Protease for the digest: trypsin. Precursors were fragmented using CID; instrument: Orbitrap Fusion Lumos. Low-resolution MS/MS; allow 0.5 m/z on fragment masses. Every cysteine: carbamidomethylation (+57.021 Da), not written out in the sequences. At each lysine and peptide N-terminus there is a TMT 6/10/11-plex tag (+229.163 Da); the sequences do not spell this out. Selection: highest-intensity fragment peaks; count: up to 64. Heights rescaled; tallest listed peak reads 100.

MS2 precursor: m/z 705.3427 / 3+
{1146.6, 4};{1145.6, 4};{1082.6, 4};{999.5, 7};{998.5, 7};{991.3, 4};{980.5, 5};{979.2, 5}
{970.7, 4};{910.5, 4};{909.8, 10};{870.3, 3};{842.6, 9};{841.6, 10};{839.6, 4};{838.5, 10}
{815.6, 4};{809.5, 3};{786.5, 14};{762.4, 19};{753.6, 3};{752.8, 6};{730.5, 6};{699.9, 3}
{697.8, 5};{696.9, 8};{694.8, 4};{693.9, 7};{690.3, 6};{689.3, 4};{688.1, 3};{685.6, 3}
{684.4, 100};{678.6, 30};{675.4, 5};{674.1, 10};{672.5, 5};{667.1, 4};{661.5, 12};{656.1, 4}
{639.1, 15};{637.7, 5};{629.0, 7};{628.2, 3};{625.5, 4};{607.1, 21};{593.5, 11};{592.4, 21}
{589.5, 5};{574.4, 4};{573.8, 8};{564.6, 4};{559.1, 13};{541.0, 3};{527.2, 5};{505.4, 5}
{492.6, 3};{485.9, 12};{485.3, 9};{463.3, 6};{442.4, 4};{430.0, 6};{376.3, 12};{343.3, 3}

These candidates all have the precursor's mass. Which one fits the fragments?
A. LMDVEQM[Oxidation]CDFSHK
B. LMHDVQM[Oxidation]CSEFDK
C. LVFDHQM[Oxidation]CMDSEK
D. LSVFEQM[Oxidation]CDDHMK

Best fit: C
b and y ions matched in the spectrum: 5 for A, 6 for B, 15 for C and 5 for D.

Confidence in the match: confident, 98%
Fragment annotation: y(1) = 376.3 | y(2) = 505.4 | y(3) = 592.4 | y(5) = 838.5 | y(6) = 998.5 | y(7) = 1145.6 | b(1) = 343.3 | b(2) = 442.4 | b(3) = 589.5 | b(5) = 841.6 | b(6)(2+) = 485.3 | b(7)(2+) = 559.1 | b(8)(2+) = 639.1 | y(3)-H2O = 574.4 | y(6)-H2O = 980.5 | y(9)-H2O(2+) = 696.9 | y(3) M+1 = 593.5 | y(5) M+1 = 839.6 | y(7) M+1 = 1146.6